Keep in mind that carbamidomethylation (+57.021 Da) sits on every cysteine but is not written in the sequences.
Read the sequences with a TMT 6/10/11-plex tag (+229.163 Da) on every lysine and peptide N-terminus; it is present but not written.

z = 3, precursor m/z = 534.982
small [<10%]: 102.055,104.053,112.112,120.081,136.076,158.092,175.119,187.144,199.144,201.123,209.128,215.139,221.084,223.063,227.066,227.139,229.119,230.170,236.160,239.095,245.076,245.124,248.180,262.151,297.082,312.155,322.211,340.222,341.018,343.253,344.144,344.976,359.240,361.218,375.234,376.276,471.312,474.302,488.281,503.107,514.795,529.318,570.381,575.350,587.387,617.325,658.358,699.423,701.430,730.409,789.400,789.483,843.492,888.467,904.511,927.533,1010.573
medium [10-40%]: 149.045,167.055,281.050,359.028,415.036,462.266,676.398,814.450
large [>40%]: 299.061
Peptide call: LQVEDITLSLSR
Match probability: 99%
Other possibilities: none close
Theoretical neutral mass: 1601.9191 Da; Explained intensity: 23%; Bond coverage: 11 of 11; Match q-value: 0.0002; Protein's organism: Oceanidesulfovibrio marinus; Residues whose order the peaks leave open: none
Fragment ions: 102.055 (E immonium) | 158.092 (y1-NH3) | 175.119 (y1) | 230.170 (tag ion) | 245.124 (y2-NH3) | 262.151 (y2) | 343.253 (b1) | 344.144 (internal VED) | 375.234 (y3) | 462.266 (y4) | 471.312 (b2) | 570.381 (b3) | 575.350 (y5) | 676.398 (y6) | 699.423 (b4) | 789.483 (y7) | 814.450 (b5) | 904.511 (y8) | 927.533 (b6) | 1010.573 (b7-H2O)

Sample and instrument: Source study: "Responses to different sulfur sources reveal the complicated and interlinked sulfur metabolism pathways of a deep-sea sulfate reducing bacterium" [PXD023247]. Sampled organism(s): Oceanidesulfovibrio marinus. Experimental condition: run type: fraction series; strain: CS1; material: cells. The proteins had been digested by trypsin. The instrument was Q Exactive Plus, and the fragmentation method was HCD.